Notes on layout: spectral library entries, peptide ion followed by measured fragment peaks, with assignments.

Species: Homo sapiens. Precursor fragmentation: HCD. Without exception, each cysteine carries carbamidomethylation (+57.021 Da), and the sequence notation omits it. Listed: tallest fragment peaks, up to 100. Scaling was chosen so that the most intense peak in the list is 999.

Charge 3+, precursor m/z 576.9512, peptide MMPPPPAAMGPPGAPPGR
126.055	38	?
127.087	82	internal-GP-CO
129.102	28	?
131.082	37	?
142.069	49	?
155.081	95	internal-GP
159.076	32	?
167.118	20	internal-PP-CO
171.149	24	?
175.119	33	y1
187.090	194	?
189.069	17	internal-MG
190.072	21	?
195.113	32	internal-PP
201.123	40	?
213.626	26	y4++
226.118	51	internal-PGA
229.119	18	?
235.093	188	a2
237.088	17	?
239.094	11	?
246.061	10	?
252.134	77	internal-GPP
261.073	19	?
263.088	114	b2
270.144	26	?
276.619	11	?
285.010	10	?
295.177	20	?
299.063	21	?
309.155	38	internal-GPPG
323.171	67	internal-PPGA
325.145	26	?
326.183	157	y7++
329.193	65	y3
331.672	20	?
337.186	27	internal-PPAA
355.069	199	?
360.180	38	?
360.667	25	?
363.201	20	internal-PPPA
366.213	30	?
374.708	518	y8++
380.192	60	?
396.181	39	?
403.221	26	y9++
408.236	29	y4-H2O
408.707	48	?
409.216	34	y4-NH3
420.229	18	?
426.245	579	y4
434.240	27	internal-PPPAA
442.979	22	?
460.255	96	internal-PPPPA
468.227	22	internal-PPAAM
472.275	18	?
485.745	26	?
489.271	20	?
493.312	10	?
497.285	93	y5
511.234	11	?
525.249	31	internal-PPAAMG
531.292	217	internal-PPPPAA
554.305	219	y6
565.280	23	internal-PPPAAM
588.313	21	?
604.297	19	?
614.350	31	?
621.825	11	?
622.310	43	?
636.830	84	y14++
651.357	999	y7
662.332	112	?
673.862	19	?
685.351	60	y15++
691.358	43	?
701.344	49	?
719.354	569	?
722.332	51	b7
733.883	138	y16++
738.381	29	?
748.410	289	y8
750.407	27	?
764.897	18	?
787.916	75	?
791.357	72	?
793.369	127	b8
805.430	200	y9
816.407	20	?
850.396	28	?
905.433	24	?
922.399	21	?
924.403	29	b9
936.470	28	y10
970.484	41	?
979.419	64	?
981.431	130	b10
1041.516	23	?
1272.656	20	y14
Reliability: secure, 99%

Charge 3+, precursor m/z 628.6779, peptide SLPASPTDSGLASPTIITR
120.082	93	?
129.103	32	?
130.087	26	?
131.082	18	internal-AS-CO
136.077	31	?
137.573	16	?
141.103	56	internal-PA-CO
143.119	18	internal-GL-CO
147.114	23	?
157.098	41	internal-SP-CO
157.445	20	?
159.078	56	internal-AS
167.438	17	?
169.098	112	internal-PA
171.114	51	internal-GL
173.130	501	a2
175.120	45	y1
185.093	46	internal-SP
187.147	16	internal-TI-CO
199.110	43	internal-PT
201.125	195	b2
211.263	19	?
212.104	21	?
215.142	29	internal-TI
238.120	32	internal-PAS-H2O
239.094	24	?
256.131	177	internal-PAS
259.278	20	?
260.290	20	?
276.168	52	y2
314.137	51	internal-PTD
319.644	30	?
348.157	111	?
350.725	340	y6++
350.986	47	?
385.237	36	y7-H2O++
389.254	229	y3
394.240	127	y7++
400.187	30	?
401.171	98	internal-SPTD
407.335	98	?
413.703	44	?
454.231	36	internal-PASPT
492.742	41	?
502.337	137	y4
555.967	26	?
569.261	122	internal-PASPTD
571.277	48	internal-PTDSGL
603.388	243	y5
613.374	36	?
695.291	168	?
700.439	999	y6
707.351	41	?
713.315	449	?
714.889	45	y14++
715.399	47	?
749.407	34	y15-H2O++
769.461	53	y7-H2O
787.474	845	y7
808.387	51	?
809.401	45	?
826.404	253	?
840.496	100	y8-H2O
842.450	48	y17++
842.969	44	?
858.513	689	y8
879.417	38	?
897.427	51	?
913.438	40	b10
939.478	32	?
971.601	103	y9
1028.613	43	y10
1029.631	52	?
1115.643	45	y11
1429.827	37	?
1703.324	35	?
1901.885	36	?
Reliability: secure, 99%

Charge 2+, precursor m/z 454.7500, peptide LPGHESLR
110.072	39	imm(H)
129.102	27	?
136.076	14	?
155.081	21	internal-PG
157.097	30	?
175.119	50	y1
183.149	56	a2
195.088	24	internal-GH
211.144	31	b2
261.155	15	?
286.140	14	?
292.140	28	internal-PGH
321.172	284	y5++
332.161	17	?
349.682	144	y6++
354.674	26	?
375.235	70	y3
389.205	66	y7-H2O++
398.208	999	y7++
411.214	24	?
421.181	19	internal-PGHE
437.233	34	?
445.745	32	precursor-H2O++
476.247	47	?
486.267	11	y4-H2O
504.277	157	y4
603.289	11	b6-H2O
623.314	61	?
641.335	93	y5
698.357	362	y6
708.343	12	?
752.354	33	?
791.367	11	?
795.410	155	y7
809.377	129	?
821.425	12	?
Reliability: secure, 99%

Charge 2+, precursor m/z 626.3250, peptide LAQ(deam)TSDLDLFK
110.071	77	?
120.081	118	imm(F)
129.102	170	y1-H2O
130.086	125	y1-NH3
136.076	176	?
140.070	26	?
147.113	223	y1
155.081	22	?
157.133	999	a2
171.077	22	?
173.092	79	internal-AQ(deam)-CO
175.119	30	?
185.092	73	?
185.128	938	b2
195.076	25	?
199.108	21	?
199.180	104	?
201.086	189	internal-AQ(deam)
201.123	25	internal-DL-CO
203.121	70	?
204.133	83	?
213.086	96	?
227.175	22	?
228.134	22	?
229.118	89	internal-DL
240.098	27	?
243.135	26	?
256.144	34	?
261.157	29	internal-LF
262.139	61	?
284.008	25	?
284.137	80	?
294.180	345	y2
302.135	34	internal-AQ(deam)T
304.113	28	internal-TSD
314.171	156	b3
317.217	28	?
332.194	23	?
344.144	58	internal-DLD
348.191	65	?
377.155	79	?
397.135	75	?
404.820	22	?
405.213	24	?
407.264	263	y3
413.175	27	?
415.145	94	?
431.175	109	internal-SDLD
432.245	72	?
448.230	28	?
470.187	22	?
470.257	64	?
476.224	34	?
477.227	59	?
494.258	24	?
496.988	30	?
507.254	34	?
507.976	23	?
516.262	30	?
522.292	252	y4
528.232	32	?
532.224	80	?
544.262	29	?
551.326	22	?
560.778	95	y10-H2O++
595.306	127	?
635.376	306	y5
643.254	90	?
645.311	31	?
650.360	24	?
661.264	59	?
666.345	237	?
738.331	31	?
739.398	68	?
750.400	264	y6
756.342	23	?
773.477	24	?
774.358	65	?
774.483	55	?
779.426	76	?
802.400	27	?
810.436	34	?
811.437	60	?
820.412	33	y7-NH3
837.433	548	y7
845.387	31	b8
850.461	26	?
851.462	33	?
920.457	32	?
921.499	32	?
922.489	29	?
934.491	24	?
938.481	681	y8
948.469	22	?
993.516	25	?
1031.504	24	?
1049.512	297	y9-H2O
1067.524	680	y9
1120.554	90	y10-H2O
1138.559	456	y10
Reliability: secure, 99%

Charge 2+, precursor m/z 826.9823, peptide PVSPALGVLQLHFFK
110.072	85	imm(H)
120.081	43	imm(F)
129.103	57	y1-H2O
130.087	39	y1-NH3
141.102	105	internal-PA-CO
147.113	101	y1
157.097	106	internal-GV
169.097	271	internal-PA
169.134	999	a2
185.092	177	internal-SP
187.108	143	internal-VS
197.129	771	b2
238.119	103	internal-SPA-H2O
242.150	47	internal-LQ
251.150	32	internal-LH
254.150	37	?
256.130	506	internal-SPA
266.150	115	b3-H2O
270.181	39	internal-LGV
282.182	181	internal-PAL
284.161	908	b3
285.134	119	internal-HF
294.182	183	y2
339.203	112	internal-PALG
341.219	134	internal-VLQ
351.203	57	?
369.214	137	internal-SPAL
379.202	28	?
381.213	60	b4
398.225	39	?
408.227	28	?
410.278	69	?
414.192	34	?
424.257	73	a5
426.236	69	?
432.203	34	internal-HFF
434.242	35	b5-H2O
438.272	138	internal-PALGV
441.250	257	y3
452.251	180	b5
492.295	43	internal-LQLH
497.310	59	?
507.294	35	?
511.324	39	?
525.304	95	?
537.341	116	a6
547.326	41	b6-H2O
551.357	62	internal-PALGVL
560.298	31	y4-H2O
565.336	125	b6
578.310	342	y4
601.359	68	y10++
601.863	75	y10++ isotope
606.861	32	b12++
607.360	32	b12++ isotope
620.388	44	?
622.356	42	b7
636.880	34	y11++
638.388	36	?
639.364	70	?
648.386	85	?
679.420	58	?
680.411	42	?
685.404	296	y12++
691.393	181	y5
693.416	38	?
719.915	28	y13-H2O++
720.414	43	y13-NH3++
721.427	54	b8
728.920	198	y13++
729.422	209	y13++ isotope
761.468	39	?
766.450	32	?
767.452	48	?
792.497	66	?
795.452	131	?
801.442	32	?
802.425	58	y6-NH3
818.477	41	?
819.453	181	y6
879.529	44	?
908.538	42	?
929.558	110	?
932.537	413	y7
942.519	71	?
1016.591	60	?
1031.605	139	y8
1070.623	30	?
1071.615	34	?
1076.631	119	?
1088.628	826	y9
1163.657	69	?
1201.713	285	y10
1223.701	65	?
1272.748	148	y11
1310.727	42	?
1369.803	517	y12
1370.805	517	y12 isotope
1456.835	242	y13
1457.836	281	y13 isotope
Reliability: secure, 99%

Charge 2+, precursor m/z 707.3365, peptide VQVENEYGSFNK
117.103	226	?
120.081	16	imm(F)
129.102	142	y1-H2O
130.087	36	y1-NH3
136.076	15	imm(Y)
147.113	107	y1
164.107	24	?
175.119	16	?
183.113	53	?
187.144	13	?
194.081	81	?
200.139	95	a2
201.123	33	internal-VE-CO
211.108	327	b2-NH3
211.128	11	?
216.098	14	internal-EN-CO
226.118	31	?
228.134	999	b2
229.118	34	internal-VE
244.092	47	internal-EN
244.130	28	y2-NH3
254.150	86	?
260.143	16	?
261.130	13	?
261.155	87	y2
262.120	12	internal-FN
266.150	13	?
278.153	353	?
286.140	14	?
295.176	12	?
315.166	25	?
323.172	80	?
327.203	104	b3
331.125	30	?
334.105	14	?
343.160	16	internal-VEN
357.176	16	internal-QVE
373.134	14	internal-ENE
393.179	97	?
407.157	13	internal-NEY
408.224	66	y3
412.182	33	?
430.193	212	?
433.174	35	?
436.255	29	?
462.156	12	?
462.209	20	?
468.209	12	?
480.212	471	?
485.235	115	?
495.256	83	y4
533.239	11	?
534.234	11	?
535.239	17	?
543.226	11	?
552.277	196	y5
561.233	89	?
579.330	12	?
583.238	53	?
590.259	16	?
591.246	36	?
608.268	74	?
634.314	11	?
640.279	12	?
642.800	11	?
643.426	12	?
645.330	14	?
648.798	118	y11-H2O++
649.813	46	?
657.813	46	?
672.308	48	?
682.307	12	b6-NH3
684.332	15	?
689.326	120	?
689.818	38	?
697.336	27	y6-H2O
698.328	103	precursor-H2O++
704.337	13	?
715.341	227	y6
747.333	39	?
826.370	32	y7-H2O
844.380	97	y7
860.422	12	?
941.399	42	y8-NH3
958.426	253	y8
960.016	11	?
961.469	111	?
1069.457	68	y9-H2O
1074.548	66	?
1087.469	344	y9
1125.483	13	?
1133.517	31	?
1134.525	73	?
1142.504	29	?
1150.516	15	?
1151.501	29	?
1168.520	38	y10-H2O
1169.511	52	y10-NH3
1186.538	746	y10
1297.572	71	y11-NH3
Reliability: secure, 99%